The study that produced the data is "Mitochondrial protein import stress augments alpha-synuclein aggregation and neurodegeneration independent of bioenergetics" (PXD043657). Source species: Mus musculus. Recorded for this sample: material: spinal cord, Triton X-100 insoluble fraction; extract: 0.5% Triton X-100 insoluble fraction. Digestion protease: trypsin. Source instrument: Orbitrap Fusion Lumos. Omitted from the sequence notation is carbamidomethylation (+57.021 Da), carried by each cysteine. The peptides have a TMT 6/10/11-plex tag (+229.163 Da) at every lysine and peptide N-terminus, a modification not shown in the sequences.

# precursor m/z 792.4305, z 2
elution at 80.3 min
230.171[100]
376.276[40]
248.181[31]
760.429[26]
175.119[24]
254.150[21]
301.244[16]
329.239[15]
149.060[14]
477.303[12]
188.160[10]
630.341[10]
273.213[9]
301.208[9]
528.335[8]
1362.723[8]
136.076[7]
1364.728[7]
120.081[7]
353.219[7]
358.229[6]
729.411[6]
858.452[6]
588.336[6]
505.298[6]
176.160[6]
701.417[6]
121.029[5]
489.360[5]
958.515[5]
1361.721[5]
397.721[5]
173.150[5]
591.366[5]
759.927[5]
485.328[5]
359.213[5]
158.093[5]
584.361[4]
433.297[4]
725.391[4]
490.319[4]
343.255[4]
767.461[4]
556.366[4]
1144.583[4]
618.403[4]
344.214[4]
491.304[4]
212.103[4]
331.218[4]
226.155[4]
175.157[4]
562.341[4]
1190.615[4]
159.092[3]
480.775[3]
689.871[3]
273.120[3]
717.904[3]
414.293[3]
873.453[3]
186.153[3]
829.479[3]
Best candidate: AGFM[Oxidation]LQEADK, probability 99%
Chemical formula: C64[13C]8H116N14[15N]2O21S
Calculated mass: 1582.8431 Da
Intensity explained: 43%
Backbone bonds with an ion: 6 of 9
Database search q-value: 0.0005
Protein: Plastin-1 (Pls1, Q3V0K9)
Residues: 336-345
Neutral mass: 1582.846 Da
Stretches of unproven order: M4-E7
Labelled peaks:
- 120.081: imm F
- 230.171: cleaved tag
- 273.213: a1
- 301.208: b1
- 358.229: b2
- 376.276: y1
- 477.303: a3
- 491.304: y2
- 505.298: b3
- 562.341: y3
- 588.336: b4-CH4SO
- 701.417: b5-CH4SO
- 760.429: precursor-CH4SO 2+
- 829.479: b6-CH4SO
- 958.515: b7-CH4SO
- 1144.583: b9-CH4SO